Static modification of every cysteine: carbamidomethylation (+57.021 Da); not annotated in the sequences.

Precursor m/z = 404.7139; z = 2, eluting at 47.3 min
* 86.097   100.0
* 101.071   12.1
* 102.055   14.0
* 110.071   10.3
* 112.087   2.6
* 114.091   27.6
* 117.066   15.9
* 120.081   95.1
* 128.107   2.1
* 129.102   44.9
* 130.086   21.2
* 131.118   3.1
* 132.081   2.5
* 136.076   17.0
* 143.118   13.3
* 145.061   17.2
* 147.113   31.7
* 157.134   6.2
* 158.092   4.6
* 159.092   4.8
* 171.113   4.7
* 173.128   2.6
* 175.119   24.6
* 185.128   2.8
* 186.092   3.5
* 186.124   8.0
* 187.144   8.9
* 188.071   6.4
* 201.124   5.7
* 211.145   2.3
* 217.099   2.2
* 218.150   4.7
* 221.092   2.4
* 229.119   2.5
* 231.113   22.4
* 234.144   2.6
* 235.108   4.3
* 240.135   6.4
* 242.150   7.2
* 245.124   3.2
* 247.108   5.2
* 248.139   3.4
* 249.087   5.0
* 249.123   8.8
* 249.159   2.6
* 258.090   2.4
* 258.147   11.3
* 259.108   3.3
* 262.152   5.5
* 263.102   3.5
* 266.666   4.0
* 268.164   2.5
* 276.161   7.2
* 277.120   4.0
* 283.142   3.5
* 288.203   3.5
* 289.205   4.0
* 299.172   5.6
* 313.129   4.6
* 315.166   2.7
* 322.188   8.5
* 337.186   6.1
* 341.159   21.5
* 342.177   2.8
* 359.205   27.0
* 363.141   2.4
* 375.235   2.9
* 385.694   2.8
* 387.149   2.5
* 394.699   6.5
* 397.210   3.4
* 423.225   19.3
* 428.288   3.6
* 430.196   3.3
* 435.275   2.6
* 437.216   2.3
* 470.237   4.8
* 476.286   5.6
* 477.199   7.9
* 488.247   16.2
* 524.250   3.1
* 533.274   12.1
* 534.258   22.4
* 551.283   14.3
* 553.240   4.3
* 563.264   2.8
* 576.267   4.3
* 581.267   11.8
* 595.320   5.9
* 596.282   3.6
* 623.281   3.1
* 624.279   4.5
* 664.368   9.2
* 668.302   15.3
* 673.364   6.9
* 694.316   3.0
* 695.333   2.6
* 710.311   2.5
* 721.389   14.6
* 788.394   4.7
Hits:
#1 SGLQFEK 0.99
Precursor mass error: +0.7 ppm; Matched intensity: 52%; Order not shown by the fragments: none
Peak annotations:
- imm L/I, 86.097
- imm Q, 101.071
- imm E, 102.055
- a2, 117.066
- imm F, 120.081
- y1-H2O, 129.102
- y1-NH3, 130.086
- internal GL-CO, 143.118
- b2, 145.061
- y1, 147.113
- internal GL, 171.113
- b3-H2O, 240.135
- internal LQ, 242.150
- internal FE-CO, 249.123
- b3, 258.147
- internal FE-H2O, 259.108
- internal FE, 277.120
- internal GLQ, 299.172
- y3, 423.225
- b5, 533.274
- y4-NH3, 534.258
- y4, 551.283
- y5, 664.368
- y6, 721.389

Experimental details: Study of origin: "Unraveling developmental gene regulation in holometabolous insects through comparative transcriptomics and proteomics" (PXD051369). Origin (species): Bombyx mori. Sample details: material: whole animal; time: egg, freshly laid (white); stage: egg. Proteins were subjected to digestion with trypsin. Instrument: Orbitrap Exploris 480 (fragmentation by HCD).